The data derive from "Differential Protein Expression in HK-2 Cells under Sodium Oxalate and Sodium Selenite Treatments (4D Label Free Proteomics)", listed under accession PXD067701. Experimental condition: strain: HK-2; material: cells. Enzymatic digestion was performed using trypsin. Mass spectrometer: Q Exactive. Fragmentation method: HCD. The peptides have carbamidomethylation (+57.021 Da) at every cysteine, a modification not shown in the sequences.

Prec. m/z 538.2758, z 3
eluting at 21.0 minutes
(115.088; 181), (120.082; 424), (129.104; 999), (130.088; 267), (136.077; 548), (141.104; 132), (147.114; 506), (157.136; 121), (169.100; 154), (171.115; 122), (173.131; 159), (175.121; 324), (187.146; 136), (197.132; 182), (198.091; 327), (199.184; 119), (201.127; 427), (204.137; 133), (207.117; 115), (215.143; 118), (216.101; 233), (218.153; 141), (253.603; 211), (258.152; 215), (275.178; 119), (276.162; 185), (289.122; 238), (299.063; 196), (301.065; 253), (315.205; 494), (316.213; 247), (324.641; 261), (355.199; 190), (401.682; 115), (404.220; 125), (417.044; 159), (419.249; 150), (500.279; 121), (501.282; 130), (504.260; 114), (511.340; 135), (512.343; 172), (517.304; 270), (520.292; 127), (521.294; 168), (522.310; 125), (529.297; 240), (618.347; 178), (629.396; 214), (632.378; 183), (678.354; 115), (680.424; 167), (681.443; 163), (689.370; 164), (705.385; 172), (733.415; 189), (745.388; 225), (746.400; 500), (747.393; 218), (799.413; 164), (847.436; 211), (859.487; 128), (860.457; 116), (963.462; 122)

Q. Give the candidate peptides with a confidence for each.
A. HCHAAAATYILEAGK
Certainty: firm

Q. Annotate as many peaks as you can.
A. 147.114 is y1 | 204.137 is y2 | 275.178 is y3 | 404.220 is y4 | 517.304 is y5 | 253.603 is b4++ | 289.122 is b5++ | 324.641 is b6++ | 129.104 is y1-H2O | 130.088 is y1-NH3 | 500.279 is y5-NH3 | 401.682 is b8-H2O++ | 136.077 is Imm-Y

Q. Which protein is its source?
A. COMM domain-containing protein 3 (COMMD3, Q9UBI1), residues 61 to 75.

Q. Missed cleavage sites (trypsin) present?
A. Missed sites: 0.